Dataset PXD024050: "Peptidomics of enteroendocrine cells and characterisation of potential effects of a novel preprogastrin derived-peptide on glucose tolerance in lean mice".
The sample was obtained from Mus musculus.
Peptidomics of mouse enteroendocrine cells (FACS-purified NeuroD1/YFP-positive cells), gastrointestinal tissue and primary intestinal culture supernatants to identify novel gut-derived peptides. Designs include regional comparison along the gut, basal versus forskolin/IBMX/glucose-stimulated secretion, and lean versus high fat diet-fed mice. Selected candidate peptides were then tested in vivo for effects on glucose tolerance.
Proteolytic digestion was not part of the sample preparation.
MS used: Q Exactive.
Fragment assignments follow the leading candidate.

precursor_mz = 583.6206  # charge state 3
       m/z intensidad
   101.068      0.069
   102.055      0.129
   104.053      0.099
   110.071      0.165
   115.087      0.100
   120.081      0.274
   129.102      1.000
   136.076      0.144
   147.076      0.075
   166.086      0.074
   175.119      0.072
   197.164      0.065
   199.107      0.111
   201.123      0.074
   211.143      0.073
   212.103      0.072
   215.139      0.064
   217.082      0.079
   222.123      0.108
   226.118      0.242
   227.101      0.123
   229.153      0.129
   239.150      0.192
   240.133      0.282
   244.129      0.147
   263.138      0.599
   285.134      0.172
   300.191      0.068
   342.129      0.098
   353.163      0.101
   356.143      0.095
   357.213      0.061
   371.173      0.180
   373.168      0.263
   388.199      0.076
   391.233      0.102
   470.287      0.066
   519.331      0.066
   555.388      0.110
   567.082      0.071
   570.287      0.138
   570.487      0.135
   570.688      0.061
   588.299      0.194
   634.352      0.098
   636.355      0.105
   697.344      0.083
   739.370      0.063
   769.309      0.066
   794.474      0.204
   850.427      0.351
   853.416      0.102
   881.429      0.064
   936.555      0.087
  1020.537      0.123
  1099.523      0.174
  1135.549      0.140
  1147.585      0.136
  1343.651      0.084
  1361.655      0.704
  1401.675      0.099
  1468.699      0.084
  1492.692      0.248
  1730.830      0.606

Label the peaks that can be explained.
166.086 → y1
263.138 → y2
391.233 → y3
519.331 → y4
634.352 → y5
850.427 → y7
1020.537 → y9
1135.549 → y10
1361.655 → y12
1492.692 → y13
388.199 → b3
1343.651 → y12-H2O
239.150 → b2-H2O
240.133 → b2-NH3
120.081 → b2-H2O++
371.173 → b3-NH3
769.309 → b7-NH3
1468.699 → b13-H2O
342.129 → PED internal
373.168 → EDK internal
102.055 → immonium E
104.053 → immonium M

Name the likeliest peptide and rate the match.
QKMPEDGLSEDKKPF
Probability correct: 99%